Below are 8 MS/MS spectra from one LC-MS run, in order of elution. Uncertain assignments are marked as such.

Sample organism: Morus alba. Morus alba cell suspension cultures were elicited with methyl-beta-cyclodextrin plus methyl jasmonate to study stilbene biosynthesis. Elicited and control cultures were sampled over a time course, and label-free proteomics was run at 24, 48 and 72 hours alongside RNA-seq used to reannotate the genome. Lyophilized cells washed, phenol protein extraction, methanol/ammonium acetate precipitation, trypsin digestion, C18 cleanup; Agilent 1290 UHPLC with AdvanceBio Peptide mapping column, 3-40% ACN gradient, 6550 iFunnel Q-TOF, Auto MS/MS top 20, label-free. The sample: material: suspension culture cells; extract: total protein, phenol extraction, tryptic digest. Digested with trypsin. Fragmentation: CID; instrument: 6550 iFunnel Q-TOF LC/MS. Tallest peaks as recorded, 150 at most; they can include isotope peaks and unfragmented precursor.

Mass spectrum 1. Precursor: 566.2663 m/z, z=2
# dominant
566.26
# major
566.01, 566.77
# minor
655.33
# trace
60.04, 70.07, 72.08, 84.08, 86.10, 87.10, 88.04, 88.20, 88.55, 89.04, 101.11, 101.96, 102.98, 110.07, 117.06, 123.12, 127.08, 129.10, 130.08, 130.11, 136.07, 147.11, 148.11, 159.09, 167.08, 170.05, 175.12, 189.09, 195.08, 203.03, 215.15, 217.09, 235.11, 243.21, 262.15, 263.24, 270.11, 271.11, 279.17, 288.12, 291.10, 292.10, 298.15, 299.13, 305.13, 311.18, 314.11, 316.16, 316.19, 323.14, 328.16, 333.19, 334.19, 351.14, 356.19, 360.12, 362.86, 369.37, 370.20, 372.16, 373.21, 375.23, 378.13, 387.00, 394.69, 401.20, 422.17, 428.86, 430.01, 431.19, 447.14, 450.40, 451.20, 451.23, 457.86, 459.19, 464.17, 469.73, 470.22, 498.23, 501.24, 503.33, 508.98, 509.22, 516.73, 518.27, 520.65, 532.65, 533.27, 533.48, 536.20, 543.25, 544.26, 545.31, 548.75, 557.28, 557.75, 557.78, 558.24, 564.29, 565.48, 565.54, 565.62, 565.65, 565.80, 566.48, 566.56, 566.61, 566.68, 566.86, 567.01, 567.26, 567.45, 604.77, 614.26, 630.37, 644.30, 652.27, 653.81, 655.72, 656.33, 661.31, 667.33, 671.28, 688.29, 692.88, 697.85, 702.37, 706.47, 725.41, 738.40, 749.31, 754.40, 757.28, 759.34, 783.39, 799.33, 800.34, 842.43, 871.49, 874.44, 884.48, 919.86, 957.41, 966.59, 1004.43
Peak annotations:
- 147.11: y1
- 333.19: y2
- 518.27: y4
- 655.33: y5
- 328.16: y5²⁺
- 754.40: y6
- 291.10: b2
- 378.13: b3
- 614.26: b5
- 671.28: b6
- 799.33: b7
- 130.08: y1-NH3
- 501.24: y4-NH3
- 469.73: y8-H2O²⁺
- 470.22: y8-NH3²⁺
- 360.12: b3-H2O
- 459.19: b4-H2O
- 557.75: parent-NH3²⁺
- 566.26: parent²⁺
- 323.14: internal HGQ
- 60.04: imm(S)
- 72.08: imm(V)
- 88.04: imm(D)
- 110.07: imm(H)
- 159.09: imm(W)
- 89.04: imm(D) M+1
- 656.33: y5 M+1
Peptide: (fo)-FDSVHGQWK
Certainty: 0.85
Also possible: none of these - 0.15
Modifications: formylation on the N-terminus; Molecular formula: C52H70N14O15; Explained intensity: 41%

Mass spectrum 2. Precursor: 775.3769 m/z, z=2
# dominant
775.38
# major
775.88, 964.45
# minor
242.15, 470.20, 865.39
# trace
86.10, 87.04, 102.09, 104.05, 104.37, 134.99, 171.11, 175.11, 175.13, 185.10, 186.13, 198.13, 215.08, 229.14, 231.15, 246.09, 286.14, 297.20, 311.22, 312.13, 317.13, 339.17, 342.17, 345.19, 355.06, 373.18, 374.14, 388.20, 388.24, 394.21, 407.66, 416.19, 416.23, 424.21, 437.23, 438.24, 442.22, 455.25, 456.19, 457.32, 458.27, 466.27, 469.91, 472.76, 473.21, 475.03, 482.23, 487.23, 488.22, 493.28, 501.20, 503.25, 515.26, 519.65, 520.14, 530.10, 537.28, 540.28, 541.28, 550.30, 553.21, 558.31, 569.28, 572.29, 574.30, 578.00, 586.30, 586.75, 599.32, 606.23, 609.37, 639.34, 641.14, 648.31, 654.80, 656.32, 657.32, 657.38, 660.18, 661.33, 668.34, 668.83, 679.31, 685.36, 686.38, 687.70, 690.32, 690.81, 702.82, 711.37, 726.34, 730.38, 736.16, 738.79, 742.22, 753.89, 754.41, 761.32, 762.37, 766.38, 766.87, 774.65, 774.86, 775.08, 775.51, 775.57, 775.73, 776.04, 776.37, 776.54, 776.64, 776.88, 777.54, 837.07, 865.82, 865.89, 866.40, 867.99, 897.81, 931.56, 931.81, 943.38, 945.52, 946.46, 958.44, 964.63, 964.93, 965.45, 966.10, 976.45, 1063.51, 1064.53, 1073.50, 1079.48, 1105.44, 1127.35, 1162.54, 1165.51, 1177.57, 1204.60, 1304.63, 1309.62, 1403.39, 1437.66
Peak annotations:
- 503.25: y5
- 574.30: y6
- 661.33: y7
- 762.37: y8
- 865.39: y9
- 964.45: y10
- 1063.51: y11
- 1177.57: y12
- 654.80: y13²⁺
- 690.32: y14²⁺
- 171.11: b2
- 242.15: b3
- 487.23: b5
- 586.30: b6
- 685.36: b7
- 976.45: b10
- 373.18: y8-NH3²⁺
- 946.46: y10-H2O
- 470.20: b5-NH3
- 569.28: b6-NH3
- 668.34: b7-NH3
- 958.44: b10-H2O
- 657.38: a7
- 766.38: parent-H2O²⁺
- 766.87: parent-NH3²⁺
- 775.38: parent²⁺
- 317.13: internal AMN
- 416.19: internal AMNV
- 86.10: imm(L/I)
- 104.05: imm(M)
- 690.81: y14²⁺ M+1
- 866.40: y9 M+1
- 965.45: y10 M+1
Peptide: IGAMNVVCTSADAAAR
Certainty: 0.99
Modifications: none; Molecular formula: C62H108N20O22S2; Explained intensity: 50%

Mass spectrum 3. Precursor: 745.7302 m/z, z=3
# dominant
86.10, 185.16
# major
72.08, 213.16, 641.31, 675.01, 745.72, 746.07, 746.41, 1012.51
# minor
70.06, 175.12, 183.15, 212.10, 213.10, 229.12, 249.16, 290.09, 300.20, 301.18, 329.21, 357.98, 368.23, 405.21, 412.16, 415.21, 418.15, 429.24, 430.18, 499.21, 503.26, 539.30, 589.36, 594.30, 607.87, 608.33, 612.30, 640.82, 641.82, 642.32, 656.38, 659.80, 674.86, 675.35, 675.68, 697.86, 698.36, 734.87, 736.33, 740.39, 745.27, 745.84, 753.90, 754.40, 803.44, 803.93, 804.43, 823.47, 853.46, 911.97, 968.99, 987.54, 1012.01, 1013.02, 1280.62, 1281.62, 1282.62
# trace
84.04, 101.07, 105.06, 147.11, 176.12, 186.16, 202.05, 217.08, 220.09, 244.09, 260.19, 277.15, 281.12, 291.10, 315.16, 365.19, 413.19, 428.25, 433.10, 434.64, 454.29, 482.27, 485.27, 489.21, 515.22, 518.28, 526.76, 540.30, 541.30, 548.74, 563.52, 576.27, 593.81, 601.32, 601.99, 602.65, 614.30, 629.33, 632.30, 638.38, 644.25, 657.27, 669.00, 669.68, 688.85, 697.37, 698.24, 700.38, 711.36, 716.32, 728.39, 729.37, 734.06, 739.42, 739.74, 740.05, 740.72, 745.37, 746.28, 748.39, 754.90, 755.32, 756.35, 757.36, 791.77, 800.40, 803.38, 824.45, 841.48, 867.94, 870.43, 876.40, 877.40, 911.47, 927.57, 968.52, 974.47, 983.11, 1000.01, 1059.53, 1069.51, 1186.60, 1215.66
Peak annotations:
- 175.12: y1
- 539.30: y5
- 638.38: y6
- 739.42: y7
- 853.46: y8
- 1281.62: y12
- 641.31: y12²⁺
- 697.86: y13²⁺
- 803.93: y15²⁺
- 911.47: y17²⁺
- 1012.01: y19²⁺
- 213.16: b2
- 300.20: b3
- 629.33: b6
- 728.39: b7
- 841.48: b8
- 974.47: b19²⁺
- 526.76: y10-NH3²⁺
- 632.30: y12-H2O²⁺
- 688.85: y13-H2O²⁺
- 612.30: b6-NH3
- 711.36: b7-NH3
- 823.47: b8-H2O
- 824.45: b8-NH3
- 185.16: a2
- 740.05: parent-NH3³⁺
- 217.08: internal SE
- 428.25: internal SQVI
- 644.25: internal PN(deam)SENT
- 70.06: imm(P)
- 72.08: imm(V)
- 84.04: imm(E-H2O)
- 86.10: imm(L/I)
- 101.07: imm(Q)
- 540.30: y5 M+1
- 698.36: y13²⁺ M+1
- 804.43: y15²⁺ M+1
- 911.97: y17²⁺ M+1
- 1282.62: y12 M+1
Peptide: LVSNSQVILPN(deam)SENTVGGHLR
Certainty: 0.80
Also possible: LVSNSQVILPNSEN(deam)TVGGHLR - 0.10
The fragments leave the site open.

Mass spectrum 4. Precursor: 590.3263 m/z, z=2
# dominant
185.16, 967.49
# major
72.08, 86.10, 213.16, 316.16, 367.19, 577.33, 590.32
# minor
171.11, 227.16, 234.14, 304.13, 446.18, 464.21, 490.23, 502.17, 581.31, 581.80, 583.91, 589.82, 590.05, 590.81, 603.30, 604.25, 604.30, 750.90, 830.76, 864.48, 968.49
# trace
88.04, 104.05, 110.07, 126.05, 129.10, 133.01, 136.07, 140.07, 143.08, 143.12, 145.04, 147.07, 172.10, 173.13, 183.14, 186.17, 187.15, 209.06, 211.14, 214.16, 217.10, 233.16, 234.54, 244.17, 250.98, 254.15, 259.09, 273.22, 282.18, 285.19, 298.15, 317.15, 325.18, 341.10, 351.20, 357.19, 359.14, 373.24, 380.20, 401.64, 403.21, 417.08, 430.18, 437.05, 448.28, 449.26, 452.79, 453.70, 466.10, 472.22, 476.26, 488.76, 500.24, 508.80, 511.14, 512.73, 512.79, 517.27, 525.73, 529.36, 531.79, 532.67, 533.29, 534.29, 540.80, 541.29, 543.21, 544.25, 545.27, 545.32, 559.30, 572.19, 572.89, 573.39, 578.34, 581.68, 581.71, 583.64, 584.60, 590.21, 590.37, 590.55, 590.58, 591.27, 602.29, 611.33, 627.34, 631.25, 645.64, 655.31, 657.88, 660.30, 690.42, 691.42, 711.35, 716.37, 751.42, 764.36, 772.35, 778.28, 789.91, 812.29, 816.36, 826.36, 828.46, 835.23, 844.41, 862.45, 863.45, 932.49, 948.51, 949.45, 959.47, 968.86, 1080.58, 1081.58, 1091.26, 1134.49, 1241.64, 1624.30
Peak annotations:
- 367.19: y3
- 577.33: y5
- 690.42: y6
- 864.48: y8
- 967.49: y9
- 1080.58: y10
- 540.80: y10²⁺
- 213.16: b2
- 403.21: b4
- 490.23: b5
- 603.30: b6
- 129.10: y1-H2O
- 531.79: y10-H2O²⁺
- 472.22: b5-H2O
- 185.16: a2
- 581.31: parent-H2O²⁺
- 581.80: parent-NH3²⁺
- 217.10: internal LC
- 304.13: internal LCS
- 72.08: imm(V)
- 86.10: imm(L/I)
- 136.07: imm(Y)
- 186.17: a2 M+1
- 214.16: b2 M+1
- 578.34: y5 M+1
- 968.49: y9 M+1
- 1081.58: y10 M+1
Peptide: VLCSSIPIYGK
Certainty: 0.98
Modifications: none; Molecular formula: C54H90N12O15S; Explained intensity: 40%

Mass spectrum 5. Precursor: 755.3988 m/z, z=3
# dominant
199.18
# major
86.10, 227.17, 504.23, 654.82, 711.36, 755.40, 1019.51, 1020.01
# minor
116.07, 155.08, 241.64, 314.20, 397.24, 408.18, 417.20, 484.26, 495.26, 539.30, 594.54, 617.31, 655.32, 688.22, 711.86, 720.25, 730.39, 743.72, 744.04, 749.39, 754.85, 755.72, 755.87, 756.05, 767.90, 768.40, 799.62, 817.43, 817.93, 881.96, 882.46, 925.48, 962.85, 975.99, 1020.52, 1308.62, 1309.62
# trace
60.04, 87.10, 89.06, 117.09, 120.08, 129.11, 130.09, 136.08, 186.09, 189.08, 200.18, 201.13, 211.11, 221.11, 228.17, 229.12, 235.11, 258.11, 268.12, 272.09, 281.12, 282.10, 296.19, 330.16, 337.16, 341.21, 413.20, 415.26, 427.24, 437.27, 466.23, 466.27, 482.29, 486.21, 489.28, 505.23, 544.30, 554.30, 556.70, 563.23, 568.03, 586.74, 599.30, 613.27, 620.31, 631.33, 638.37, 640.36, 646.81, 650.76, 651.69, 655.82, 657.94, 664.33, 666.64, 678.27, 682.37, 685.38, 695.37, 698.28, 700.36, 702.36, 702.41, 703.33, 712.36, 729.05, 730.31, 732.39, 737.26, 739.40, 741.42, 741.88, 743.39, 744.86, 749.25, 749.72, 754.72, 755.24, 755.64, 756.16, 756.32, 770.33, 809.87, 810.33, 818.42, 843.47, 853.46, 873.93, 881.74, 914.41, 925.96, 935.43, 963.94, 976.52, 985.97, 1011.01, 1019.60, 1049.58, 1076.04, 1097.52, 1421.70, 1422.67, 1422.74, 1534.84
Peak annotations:
- 482.29: y4
- 241.64: y4²⁺
- 539.30: y5
- 638.37: y6
- 853.46: y8
- 427.24: y8²⁺
- 1097.52: y10
- 1308.62: y12
- 654.82: y12²⁺
- 1421.70: y13
- 711.36: y13²⁺
- 767.90: y14²⁺
- 817.43: y15²⁺
- 881.96: y16²⁺
- 925.48: y17²⁺
- 975.99: y18²⁺
- 1019.51: y19²⁺
- 1076.04: y20²⁺
- 227.17: b2
- 314.20: b3
- 415.26: b4
- 631.33: b6
- 730.39: b7
- 843.47: b8
- 702.36: y13-H2O²⁺
- 1011.01: y19-NH3²⁺
- 296.19: b3-H2O
- 397.24: b4-H2O
- 199.18: a2
- 749.39: parent-H2O³⁺
- 755.40: parent³⁺
- 189.08: internal ST
- 211.11: internal EV-H2O
- 229.12: internal EV
- 417.20: internal TSEV
- 60.04: imm(S)
- 86.10: imm(L/I)
- 87.10: imm(L/I) M+1
- 655.32: y12²⁺ M+1
- 655.82: y12²⁺ M+2
- 711.86: y13²⁺ M+1
- 712.36: y13²⁺ M+2
- 768.40: y14²⁺ M+1
- 817.93: y15²⁺ M+1
- 882.46: y16²⁺ M+1
- 1020.01: y19²⁺ M+1
- 1309.62: y12 M+1
Peptide: LISTSEVILPNS(fo)ENTVGGHLR
Certainty: 0.80
Also possible: none of these - 0.20

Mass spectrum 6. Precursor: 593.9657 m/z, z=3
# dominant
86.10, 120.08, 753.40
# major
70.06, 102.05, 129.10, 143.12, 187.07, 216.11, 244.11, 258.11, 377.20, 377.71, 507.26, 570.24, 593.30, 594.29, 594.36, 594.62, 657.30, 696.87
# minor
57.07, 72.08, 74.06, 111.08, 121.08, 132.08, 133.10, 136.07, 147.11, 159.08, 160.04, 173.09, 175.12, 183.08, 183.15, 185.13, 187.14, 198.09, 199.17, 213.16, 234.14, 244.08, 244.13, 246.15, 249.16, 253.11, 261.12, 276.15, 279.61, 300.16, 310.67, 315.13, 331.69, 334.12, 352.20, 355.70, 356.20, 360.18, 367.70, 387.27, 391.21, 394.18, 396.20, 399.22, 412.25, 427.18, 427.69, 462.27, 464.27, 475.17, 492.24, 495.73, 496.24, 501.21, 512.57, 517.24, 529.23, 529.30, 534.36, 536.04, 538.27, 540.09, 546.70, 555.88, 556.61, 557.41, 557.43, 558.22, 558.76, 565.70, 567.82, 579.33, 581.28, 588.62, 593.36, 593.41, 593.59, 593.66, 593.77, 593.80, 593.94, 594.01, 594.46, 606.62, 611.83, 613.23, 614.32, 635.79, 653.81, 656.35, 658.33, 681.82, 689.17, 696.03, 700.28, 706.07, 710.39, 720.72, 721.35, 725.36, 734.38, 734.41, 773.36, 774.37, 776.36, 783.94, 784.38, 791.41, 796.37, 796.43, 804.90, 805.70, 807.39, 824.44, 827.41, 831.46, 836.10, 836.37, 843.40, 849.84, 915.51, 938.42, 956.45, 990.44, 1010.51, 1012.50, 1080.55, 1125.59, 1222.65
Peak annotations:
- 175.12: y1
- 656.35: y4
- 753.40: y5
- 377.20: y5²⁺
- 824.44: y6
- 1010.51: y8
- 1222.65: y10
- 611.83: y10²⁺
- 244.11: b2
- 657.30: b6
- 827.41: b8
- 956.45: b9
- 938.42: b9-H2O
- 721.35: b13-NH3²⁺
- 216.11: a2
- 258.11: internal GEA
- 315.13: internal DAQ
- 501.21: internal WDAQ
- 70.06: imm(P)
- 72.08: imm(V)
- 86.10: imm(L/I)
- 120.08: imm(F)
- 121.08: imm(F) M+1
Peptide: GWDAQVLGEAPYK(carb)FR
Certainty: 0.90
Modifications: carbamylation on K13; Molecular formula: C82H118N22O23; Explained intensity: 24%

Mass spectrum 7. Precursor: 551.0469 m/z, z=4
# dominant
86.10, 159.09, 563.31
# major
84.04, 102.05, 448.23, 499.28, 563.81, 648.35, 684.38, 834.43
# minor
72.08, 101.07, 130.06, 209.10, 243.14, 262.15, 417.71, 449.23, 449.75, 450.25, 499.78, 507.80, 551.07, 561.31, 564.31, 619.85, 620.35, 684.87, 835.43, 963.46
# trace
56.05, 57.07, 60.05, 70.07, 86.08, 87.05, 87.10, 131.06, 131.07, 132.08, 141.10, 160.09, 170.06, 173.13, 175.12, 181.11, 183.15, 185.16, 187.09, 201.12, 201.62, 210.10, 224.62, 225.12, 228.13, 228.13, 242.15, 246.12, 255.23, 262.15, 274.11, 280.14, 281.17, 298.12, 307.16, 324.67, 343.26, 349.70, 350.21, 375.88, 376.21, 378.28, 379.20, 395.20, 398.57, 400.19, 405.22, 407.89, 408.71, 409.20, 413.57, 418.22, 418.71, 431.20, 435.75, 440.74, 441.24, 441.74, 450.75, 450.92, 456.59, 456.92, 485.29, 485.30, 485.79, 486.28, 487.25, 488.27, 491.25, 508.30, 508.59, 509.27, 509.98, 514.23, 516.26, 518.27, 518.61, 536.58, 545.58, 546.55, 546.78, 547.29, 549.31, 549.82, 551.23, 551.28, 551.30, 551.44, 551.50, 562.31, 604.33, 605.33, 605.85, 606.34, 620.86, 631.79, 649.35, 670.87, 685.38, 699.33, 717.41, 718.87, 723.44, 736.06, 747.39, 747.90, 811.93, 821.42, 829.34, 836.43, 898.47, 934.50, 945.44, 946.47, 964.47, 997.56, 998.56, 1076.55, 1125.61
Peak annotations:
- 175.12: y1
- 448.23: y3
- 224.62: y3²⁺
- 561.31: y4
- 648.35: y5
- 324.67: y5²⁺
- 834.43: y6
- 417.71: y6²⁺
- 963.46: y7
- 1076.55: y8
- 209.10: b2
- 280.14: b3
- 379.20: b4
- 516.26: b5
- 307.16: b6²⁺
- 898.47: b9
- 449.75: b9²⁺
- 997.56: b10
- 499.28: b10²⁺
- 1125.61: b11
- 563.31: b11²⁺
- 375.88: b11³⁺
- 619.85: b12²⁺
- 413.57: b12³⁺
- 684.38: b13²⁺
- 456.59: b13³⁺
- 518.61: b14³⁺
- 431.20: y3-NH3
- 408.71: y6-H2O²⁺
- 409.20: y6-NH3²⁺
- 945.44: y7-H2O
- 405.22: b8-H2O²⁺
- 440.74: b9-H2O²⁺
- 811.93: b15-H2O²⁺
- 181.11: a2
- 488.27: a5
- 546.55: parent-H2O⁴⁺
- 546.78: parent-NH3⁴⁺
- 173.13: internal SL-CO
- 201.12: internal SL
- 228.13: internal VQ
- 243.14: internal LE
- 60.05: imm(S)
- 70.07: imm(P)
- 72.08: imm(V)
- 84.04: imm(E-H2O)
- 86.10: imm(L/I)
- 101.07: imm(Q)
- 102.05: imm(E)
- 159.09: imm(W)
- 160.09: imm(W) M+1
- 418.22: y6²⁺ M+1
- 441.24: b9-H2O²⁺ M+1
- 449.23: y3 M+1
- 450.25: b9²⁺ M+1
- 450.75: b9²⁺ M+2
- 499.78: b10²⁺ M+1
- 562.31: y4 M+1
- 563.81: b11²⁺ M+1
- 564.31: b11²⁺ M+2
- 620.35: b12²⁺ M+1
- 620.86: b12²⁺ M+2
- 649.35: y5 M+1
- 684.87: b13²⁺ M+1
- 685.38: b13²⁺ M+2
- 835.43: y6 M+1
- 836.43: y6 M+2
- 964.47: y7 M+1
- 998.56: b10 M+1
Peptide: AHAVHPITAVQLEWSLW(ox)AR
Certainty: 0.65
Also possible: none of these - 0.35

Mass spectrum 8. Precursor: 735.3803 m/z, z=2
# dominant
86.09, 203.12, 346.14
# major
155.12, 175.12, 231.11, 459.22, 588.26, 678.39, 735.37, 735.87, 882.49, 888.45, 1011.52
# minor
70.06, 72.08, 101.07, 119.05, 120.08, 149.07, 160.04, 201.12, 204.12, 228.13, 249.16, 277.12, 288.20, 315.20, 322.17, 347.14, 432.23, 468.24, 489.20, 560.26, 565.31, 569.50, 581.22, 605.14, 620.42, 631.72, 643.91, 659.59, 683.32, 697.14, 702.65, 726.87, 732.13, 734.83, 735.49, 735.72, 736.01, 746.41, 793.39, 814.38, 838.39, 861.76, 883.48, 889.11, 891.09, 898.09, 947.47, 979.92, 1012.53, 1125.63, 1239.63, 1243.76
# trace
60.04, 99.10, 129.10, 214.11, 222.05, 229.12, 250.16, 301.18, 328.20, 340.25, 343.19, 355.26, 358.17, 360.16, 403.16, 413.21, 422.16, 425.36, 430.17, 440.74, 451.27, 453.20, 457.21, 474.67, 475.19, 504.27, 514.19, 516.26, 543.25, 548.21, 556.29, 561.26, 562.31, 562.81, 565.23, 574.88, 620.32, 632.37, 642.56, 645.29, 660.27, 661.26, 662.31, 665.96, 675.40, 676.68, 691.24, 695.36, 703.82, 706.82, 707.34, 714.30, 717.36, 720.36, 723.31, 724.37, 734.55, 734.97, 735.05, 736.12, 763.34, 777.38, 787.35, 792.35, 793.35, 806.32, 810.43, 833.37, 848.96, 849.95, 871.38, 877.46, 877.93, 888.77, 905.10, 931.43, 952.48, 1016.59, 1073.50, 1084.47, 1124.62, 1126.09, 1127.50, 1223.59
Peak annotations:
- 175.12: y1
- 288.20: y2
- 451.27: y3
- 565.31: y4
- 678.39: y5
- 882.49: y7
- 1011.52: y8
- 1124.62: y9
- 1239.63: y10
- 620.32: y10²⁺
- 231.11: b2
- 346.14: b3
- 459.22: b4
- 588.26: b5
- 645.29: b6
- 792.35: b7
- 203.12: a2
- 726.87: parent-NH3²⁺
- 735.37: parent²⁺
- 201.12: internal DL-CO
- 229.12: internal DL
- 72.08: imm(V)
- 86.09: imm(L/I)
- 120.08: imm(F)
- 204.12: a2 M+1
- 347.14: b3 M+1
- 735.87: parent²⁺ M+1
- 1012.53: y8 M+1
Peptide: VMDLEGFLNYIR
Certainty: 0.75
Also possible: none of these - 0.25